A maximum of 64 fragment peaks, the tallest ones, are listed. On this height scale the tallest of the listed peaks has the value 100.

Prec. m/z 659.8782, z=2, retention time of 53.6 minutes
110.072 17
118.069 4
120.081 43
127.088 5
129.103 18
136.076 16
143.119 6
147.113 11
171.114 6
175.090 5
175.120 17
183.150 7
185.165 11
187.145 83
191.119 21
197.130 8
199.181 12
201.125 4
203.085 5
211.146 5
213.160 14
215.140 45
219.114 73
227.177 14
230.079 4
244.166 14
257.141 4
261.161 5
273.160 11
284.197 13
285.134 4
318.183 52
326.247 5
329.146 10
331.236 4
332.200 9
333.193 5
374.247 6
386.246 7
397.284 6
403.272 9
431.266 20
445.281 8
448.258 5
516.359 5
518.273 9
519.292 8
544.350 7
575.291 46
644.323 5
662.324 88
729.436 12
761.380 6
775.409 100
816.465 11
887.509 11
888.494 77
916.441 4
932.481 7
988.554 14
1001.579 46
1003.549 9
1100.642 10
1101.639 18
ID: FAVLLLSGGQGTR
Assignment confidence: 0.99
Modifications: none; Share of listed intensity explained: 63%; Backbone bonds with an ion: 9 of 12; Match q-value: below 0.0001
Fragment assignments:
175.12,y1 +R
333.19,y3 +GT
518.27,y5 +GQ
575.29,y6 +G
662.32,y7 +S
775.41,y8 +L
888.49,y9 +L
1001.58,y10 +L
1100.64,y11 +V
219.11,b2 +FA
318.18,b3 +V
431.27,b4 +L
544.35,b5 +L
191.12,a2
403.27,a4
516.36,a5
143.12,internal AV-28
171.11,internal AV
185.17,internal VL-28
199.18,internal LL-28
201.13,internal LS
213.16,internal VL
227.18,internal LL
284.20,internal AVL
326.25,internal VLL
397.28,internal AVLL
120.08,immonium F
Probably co-isolated: TILTASPIAGFPK (2+, m/z 658.39): y1 147.11, b2 215.14, y2 244.17, y4 448.26, y5 519.29, y7 729.44, y8 816.47, y10 988.55, y11 1101.64

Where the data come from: The enzyme used for digestion was trypsin. Fragmentation mode: HCD.